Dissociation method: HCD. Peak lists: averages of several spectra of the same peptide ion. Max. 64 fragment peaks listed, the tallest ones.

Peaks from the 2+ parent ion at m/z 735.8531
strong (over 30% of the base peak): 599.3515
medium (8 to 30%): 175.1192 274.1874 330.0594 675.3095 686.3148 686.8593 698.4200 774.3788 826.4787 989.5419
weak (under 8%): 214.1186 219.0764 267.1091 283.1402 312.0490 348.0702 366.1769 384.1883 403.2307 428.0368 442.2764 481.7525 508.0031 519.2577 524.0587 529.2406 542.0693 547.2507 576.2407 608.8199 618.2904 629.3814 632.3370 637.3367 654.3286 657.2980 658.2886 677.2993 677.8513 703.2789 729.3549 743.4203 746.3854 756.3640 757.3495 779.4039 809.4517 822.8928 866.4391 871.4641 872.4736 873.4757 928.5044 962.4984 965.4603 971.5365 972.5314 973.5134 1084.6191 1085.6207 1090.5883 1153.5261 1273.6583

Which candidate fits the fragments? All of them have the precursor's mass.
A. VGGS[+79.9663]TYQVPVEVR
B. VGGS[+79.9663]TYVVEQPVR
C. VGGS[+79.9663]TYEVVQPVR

Candidate A. b and y ions that find a matching peak: 10 for A, 7 for B and 7 for C.

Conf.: 98%
Assigned peaks: 175.12 = y1, 214.12 = b3, 274.19 = y2, 283.14 = b4-H3PO4, 384.19 = b5-H3PO4, 403.23 = y3, 547.25 = b6-H3PO4, 599.35 = y5, 608.82 = y11-H3PO4^2, 637.34 = y12-H3PO4^2, 675.31 = b7-H3PO4, 686.31 = y12^2, 686.86 = p-H3PO4^2, 698.42 = y6, 774.38 = b8-H3PO4, 809.45 = y7-NH3, 826.48 = y7, 971.54 = y8-H2O, 989.54 = y8, 1090.59 = y9, 1273.66 = y12-H3PO4